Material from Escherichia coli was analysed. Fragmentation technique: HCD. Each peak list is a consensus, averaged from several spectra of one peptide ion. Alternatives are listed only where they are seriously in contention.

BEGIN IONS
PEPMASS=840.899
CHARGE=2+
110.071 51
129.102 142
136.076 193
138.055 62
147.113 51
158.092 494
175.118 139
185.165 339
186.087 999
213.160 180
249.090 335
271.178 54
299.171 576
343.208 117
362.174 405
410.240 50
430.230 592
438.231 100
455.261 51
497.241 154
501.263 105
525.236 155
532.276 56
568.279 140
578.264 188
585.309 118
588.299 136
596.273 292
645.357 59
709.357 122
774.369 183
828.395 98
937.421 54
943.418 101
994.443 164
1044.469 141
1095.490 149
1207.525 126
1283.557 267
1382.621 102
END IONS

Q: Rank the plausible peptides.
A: [+57.0215]-GAIVGMTGYGESAPADK (high, 99%)

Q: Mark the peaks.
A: b(2) at 186.087, y(4) at 430.230, b(3) at 299.171, a(2) at 158.092, internal-IV-CO at 185.165, y(13) at 1283.557, Imm-Y at 136.076, y(8) at 774.369, internal-IV at 213.160, y(10) at 994.443, y(11) at 1095.490, y(1)-H2O at 129.102, y(6) at 588.299, y(5) at 501.263, y(14) at 1382.621, a(3) at 271.178, y(9) at 937.421, y(1) at 147.113, b(5) at 455.261

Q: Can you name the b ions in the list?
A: b2, b3 and b5.

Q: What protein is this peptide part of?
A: Transketolase 2 (tktB, P33570), residues 626 to 642.

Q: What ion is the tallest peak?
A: You are looking at b(2) at m/z 186.087, which corresponds to the first 2 residues (GA), charge 1+.